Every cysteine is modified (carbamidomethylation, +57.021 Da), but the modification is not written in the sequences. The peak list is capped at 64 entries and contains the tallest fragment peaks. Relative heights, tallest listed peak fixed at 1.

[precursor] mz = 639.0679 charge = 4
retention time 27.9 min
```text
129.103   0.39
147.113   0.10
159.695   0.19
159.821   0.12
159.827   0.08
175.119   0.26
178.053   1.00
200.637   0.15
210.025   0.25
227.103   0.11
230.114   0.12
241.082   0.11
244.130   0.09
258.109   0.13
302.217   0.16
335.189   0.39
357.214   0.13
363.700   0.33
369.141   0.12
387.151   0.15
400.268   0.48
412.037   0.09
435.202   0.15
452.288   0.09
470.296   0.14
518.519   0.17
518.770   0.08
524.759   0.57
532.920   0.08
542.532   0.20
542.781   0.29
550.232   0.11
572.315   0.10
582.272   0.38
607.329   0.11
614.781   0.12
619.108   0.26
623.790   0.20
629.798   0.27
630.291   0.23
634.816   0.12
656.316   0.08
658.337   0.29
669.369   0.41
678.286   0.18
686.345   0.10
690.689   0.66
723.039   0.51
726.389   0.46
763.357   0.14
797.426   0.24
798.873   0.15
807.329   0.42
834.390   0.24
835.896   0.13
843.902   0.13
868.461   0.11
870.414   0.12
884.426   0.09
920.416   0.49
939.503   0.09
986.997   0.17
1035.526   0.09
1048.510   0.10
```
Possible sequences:
  QEEPPPGPQRPDQSAAAAGPGDPKR (confident, 99%)
Share of listed intensity explained: 47%
Source protein: Telomerase RNA component interacting RNase (TRIR, Q9BQ61)
Protein positions: 81-105
Taxon: Homo sapiens
Observed mass: 2552.242 Da
Residues the ladder does not order: Q1-E2, P6-A15, G21-D22, P23-K24
Annotated peaks:
- y1, 175.119
- y3++, 200.637
- internal EP, 227.103
- a2, 230.114
- b2-NH3, 241.082
- b2, 258.109
- y6++, 335.189
- y7++, 363.700
- b3-H2O, 369.141
- b3, 387.151
- y3, 400.268
- y22++++, 542.532
- y22++++ iso1, 542.781
- y5, 572.315
- parent-NH3++++, 634.816
- y20+++, 658.337
- y6, 669.369
- y21+++, 690.689
- y22+++, 723.039
- y7, 726.389
- b14-H2O++, 763.357
- y8, 797.426
- b15-H2O++, 798.873
- b16-H2O++, 834.390
- y9, 868.461
- y10, 939.503
- y20++, 986.997
- y21++, 1035.526

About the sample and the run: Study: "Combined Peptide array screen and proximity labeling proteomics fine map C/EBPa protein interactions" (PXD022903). The sample is from Homo sapiens. Sample details: strain: NB4; material: cells; genotype: BirA* ligase only (control); extract: neutravidin pulldown of biotinylated proteins; method: BioID, label-free DDA, Q Exactive HF-X. The digesting enzyme was trypsin. MS/MS fragmentation: HCD.